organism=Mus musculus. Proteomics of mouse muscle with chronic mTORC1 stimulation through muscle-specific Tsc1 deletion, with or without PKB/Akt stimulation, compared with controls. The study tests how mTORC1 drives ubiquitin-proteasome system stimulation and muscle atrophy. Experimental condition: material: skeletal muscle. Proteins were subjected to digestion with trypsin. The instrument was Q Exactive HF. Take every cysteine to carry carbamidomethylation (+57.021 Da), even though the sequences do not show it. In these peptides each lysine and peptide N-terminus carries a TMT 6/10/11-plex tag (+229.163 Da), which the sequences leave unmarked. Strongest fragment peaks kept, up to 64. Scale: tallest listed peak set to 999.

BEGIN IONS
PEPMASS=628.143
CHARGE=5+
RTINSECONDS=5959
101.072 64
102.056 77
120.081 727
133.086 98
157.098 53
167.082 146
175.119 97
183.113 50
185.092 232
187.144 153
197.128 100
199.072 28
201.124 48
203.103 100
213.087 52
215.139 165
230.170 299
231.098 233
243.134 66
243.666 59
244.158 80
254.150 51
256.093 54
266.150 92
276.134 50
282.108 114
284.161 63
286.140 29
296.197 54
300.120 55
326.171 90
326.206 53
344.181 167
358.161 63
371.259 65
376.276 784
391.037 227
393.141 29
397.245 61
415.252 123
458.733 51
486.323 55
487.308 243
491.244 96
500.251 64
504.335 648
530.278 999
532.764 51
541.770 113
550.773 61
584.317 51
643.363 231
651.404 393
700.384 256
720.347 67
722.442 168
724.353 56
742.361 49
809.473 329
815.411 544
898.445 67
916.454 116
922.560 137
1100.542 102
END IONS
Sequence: GQDLGDTTTLEDPSVITEILSAFQK
Probability: 99%
Theoretical neutral mass: 3135.6593 Da
Share of listed intensity explained: 86%
Bond coverage: 12 of 24
Organism: Mus musculus
Peak assignments: b3+ (530.28); y1+ (376.28); imm(F) (120.08); y2+ (504.34); b6+ (815.41); y3+ (651.40); y5+ (809.47); whole tag (230.17); b5+ (700.38); y2-NH3+ (487.31); internal TE (231.10); internal PS (185.09); b4+ (643.36); y4+ (722.44); internal TLE (344.18); internal TL (215.14); internal TL-CO (187.14); internal PS-H2O (167.08); y6+ (922.56); b2+ (415.25); b7+ (916.45); internal DPS-H2O (282.11); b9-H2O+ (1100.54); internal TT (203.10); internal TL-H2O (197.13); internal PSV-H2O (266.15); internal TLE-H2O (326.17); y2-NH3++ (244.16); imm(E) (102.06); b7-H2O+ (898.45); internal LE (243.13); imm(Q) (101.07); internal PSV (284.16); internal LED (358.16); internal PSVI (397.25); internal DPS (300.12); y2-H2O+ (486.32); y3++ (326.21); internal PS-CO (157.10); internal DP (213.09); internal FQ (276.13); internal LS-H2O (183.11); internal LS (201.12); internal DLG (286.14)